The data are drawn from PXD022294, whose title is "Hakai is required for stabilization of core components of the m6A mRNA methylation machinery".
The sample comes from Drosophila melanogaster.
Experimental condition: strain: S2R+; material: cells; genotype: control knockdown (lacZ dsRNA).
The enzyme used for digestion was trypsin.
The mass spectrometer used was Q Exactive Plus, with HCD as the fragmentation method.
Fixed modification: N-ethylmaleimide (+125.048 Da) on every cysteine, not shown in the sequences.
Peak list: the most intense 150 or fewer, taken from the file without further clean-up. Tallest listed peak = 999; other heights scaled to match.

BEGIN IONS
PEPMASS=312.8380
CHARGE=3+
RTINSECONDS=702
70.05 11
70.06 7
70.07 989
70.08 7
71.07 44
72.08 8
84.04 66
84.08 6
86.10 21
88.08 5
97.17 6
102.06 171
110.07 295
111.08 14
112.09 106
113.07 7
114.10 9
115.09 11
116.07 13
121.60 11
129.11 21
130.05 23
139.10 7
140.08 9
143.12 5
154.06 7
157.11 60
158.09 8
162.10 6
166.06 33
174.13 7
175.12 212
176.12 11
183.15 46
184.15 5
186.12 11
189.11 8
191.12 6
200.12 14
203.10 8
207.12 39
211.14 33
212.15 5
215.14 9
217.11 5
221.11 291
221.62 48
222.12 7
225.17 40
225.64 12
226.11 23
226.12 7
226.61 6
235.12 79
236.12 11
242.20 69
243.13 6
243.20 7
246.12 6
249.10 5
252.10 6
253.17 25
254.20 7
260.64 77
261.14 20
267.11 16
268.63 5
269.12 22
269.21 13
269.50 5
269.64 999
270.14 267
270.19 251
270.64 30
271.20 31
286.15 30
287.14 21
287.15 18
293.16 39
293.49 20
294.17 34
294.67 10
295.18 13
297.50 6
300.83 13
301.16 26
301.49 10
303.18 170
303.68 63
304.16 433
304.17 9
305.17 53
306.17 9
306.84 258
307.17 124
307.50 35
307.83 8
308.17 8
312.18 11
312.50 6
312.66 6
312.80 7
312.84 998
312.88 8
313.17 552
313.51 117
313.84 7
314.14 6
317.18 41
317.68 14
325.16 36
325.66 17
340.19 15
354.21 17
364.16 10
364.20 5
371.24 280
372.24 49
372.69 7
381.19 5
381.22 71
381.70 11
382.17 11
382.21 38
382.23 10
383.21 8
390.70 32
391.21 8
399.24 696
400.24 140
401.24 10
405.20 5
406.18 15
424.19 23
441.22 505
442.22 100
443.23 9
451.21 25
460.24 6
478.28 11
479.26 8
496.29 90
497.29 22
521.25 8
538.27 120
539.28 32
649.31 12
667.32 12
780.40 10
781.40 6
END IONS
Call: RLEPHER
ID confidence: 0.99
Modified residues: none
Mass error: -1.6 ppm
Matched intensity: 90%
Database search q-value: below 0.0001
Species: Drosophila melanogaster
Stretches of unproven order: none
Fragment matches:
175.12: y1 +R
304.16: y2 +E
441.22: y3 +H
221.11: y3(2+)
538.27: y4 +P
269.64: y4(2+)
667.32: y5 +E
780.40: y6 +L
390.70: y6(2+)
270.19: b2 +RL
399.24: b3 +E
200.12: b3(2+)
496.29: b4 +P
317.18: b5(2+) +H
381.70: b6(2+) +E
157.11: y1-H2O
158.09: y1-NH3
286.15: y2-H2O
287.14: y2-NH3
424.19: y3-NH3
521.25: y4-NH3
260.64: y4-H2O(2+)
649.31: y5-H2O
325.16: y5-H2O(2+)
253.17: b2-NH3
381.22: b3-H2O
382.21: b3-NH3
191.12: b3-H2O(2+)
478.28: b4-H2O
479.26: b4-NH3
372.69: b6-H2O(2+)
129.11: a1
242.20: a2
371.24: a3
306.84: precursor-H2O(3+)
312.84: precursor(3+)
207.12: int. PH-CO
215.14: int. LE-CO
235.12: int. PH
243.13: int. LE
249.10: int. HE-H2O
267.11: int. HE
340.19: int. LEP
364.16: int. EPH
70.07: imm P
84.04: imm E-H2O
86.10: imm L/I
102.06: imm E
110.07: imm H
112.09: imm R-NH3
71.07: imm P M+1
111.08: imm H M+1
176.12: y1 M+1
221.62: y3(2+) M+1
222.12: y3(2+) M+2
236.12: int. PH M+1
243.20: a2 M+1
261.14: y4-H2O(2+) M+1
270.14: y4(2+) M+1
270.64: y4(2+) M+2
271.20: b2 M+1
305.17: y2 M+1
306.17: y2 M+2
307.17: precursor-H2O(3+) M+1
313.17: precursor(3+) M+1
313.51: precursor(3+) M+2
313.84: precursor(3+) M+3
317.68: b5(2+) M+1
325.66: y5-H2O(2+) M+1
372.24: a3 M+1
383.21: b3-NH3 M+1
391.21: y6(2+) M+1
400.24: b3 M+1
401.24: b3 M+2
442.22: y3 M+1
443.23: y3 M+2
497.29: b4 M+1
539.28: y4 M+1
781.40: y6 M+1